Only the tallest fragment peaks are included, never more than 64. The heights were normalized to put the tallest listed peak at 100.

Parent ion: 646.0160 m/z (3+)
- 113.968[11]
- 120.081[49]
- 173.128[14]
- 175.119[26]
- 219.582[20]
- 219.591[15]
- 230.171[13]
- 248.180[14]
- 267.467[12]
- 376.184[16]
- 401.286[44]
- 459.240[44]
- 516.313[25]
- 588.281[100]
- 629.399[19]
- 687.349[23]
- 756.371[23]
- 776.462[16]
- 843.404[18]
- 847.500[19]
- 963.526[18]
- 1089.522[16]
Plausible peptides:
#1 (tmt)-NDEVSSLDAFLDLIR | 0.99
Mods: a TMT 6/10/11-plex tag on the N-terminus; Elemental formula: C82[13C]4H139N20[15N]O29; Theoretical neutral mass: 1935.0152 Da; Error: +5.7 ppm; Backbone bonds with an ion: 9 of 14; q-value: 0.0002; Organism: Mus musculus; Precursor neutral mass: 1935.026 Da; Residues whose order the peaks leave open: N1-D2, S5-D8
Fragment annotation: Imm-F 120.081, y1 175.119, intact tag 230.171, FLD internal 376.184, y3 401.286, b2 459.240, y4 516.313, b3 588.281, y5 629.399, b4 687.349, b5-H2O 756.371, y6 776.462, b6-H2O 843.404, y7 847.500, b8 1089.522

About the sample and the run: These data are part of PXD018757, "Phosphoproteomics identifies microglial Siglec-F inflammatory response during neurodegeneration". Source species: Mus musculus. Recorded for this sample: method: TMT labelled, phosphopeptide enrichment, LC-MS/MS. Protein digestion was performed with trypsin. MS/MS fragmentation: HCD.